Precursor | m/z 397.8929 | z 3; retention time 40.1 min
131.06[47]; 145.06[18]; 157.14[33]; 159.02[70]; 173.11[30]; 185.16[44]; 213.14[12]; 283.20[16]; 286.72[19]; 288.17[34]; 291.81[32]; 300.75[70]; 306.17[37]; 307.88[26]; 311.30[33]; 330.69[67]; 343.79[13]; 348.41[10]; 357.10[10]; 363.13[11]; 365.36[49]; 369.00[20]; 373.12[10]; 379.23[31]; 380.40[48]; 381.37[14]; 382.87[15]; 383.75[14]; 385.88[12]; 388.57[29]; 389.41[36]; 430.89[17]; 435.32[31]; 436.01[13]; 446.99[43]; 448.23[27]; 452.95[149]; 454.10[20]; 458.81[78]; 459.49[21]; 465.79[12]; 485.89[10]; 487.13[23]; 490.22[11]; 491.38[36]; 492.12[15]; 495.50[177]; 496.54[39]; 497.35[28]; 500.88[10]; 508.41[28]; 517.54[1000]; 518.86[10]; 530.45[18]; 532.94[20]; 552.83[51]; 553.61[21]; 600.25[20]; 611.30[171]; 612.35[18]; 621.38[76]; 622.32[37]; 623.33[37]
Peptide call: SAEIREAFLR (confidence 99%)
Modified residues: none | Molecular formula: C52H86N16O16 | Calculated monoisotopic mass: 1190.6408 Da | Explained intensity: 42% | Bond coverage: 3 of 9 | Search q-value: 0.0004 | Precursor neutral mass: 1190.657 Da | Order taken from the database: E3-A7, F8-R10
Ions assigned:
y3 435.32
y8²⁺ 517.54
y9²⁺ 552.83
b2 159.02
a2 131.06
y7²⁺ or b8²⁺ 452.95

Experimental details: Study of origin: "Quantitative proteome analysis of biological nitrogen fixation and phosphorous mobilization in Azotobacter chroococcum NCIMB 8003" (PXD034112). Sample conditions: organism: Azotobacter chroococcum; strain: NCIMB 8003; material: cells. Protein cleavage by trypsin. Spectra were acquired by CID fragmentation; the instrument was Orbitrap Fusion. MS2 resolution: low (0.5 m/z tolerance).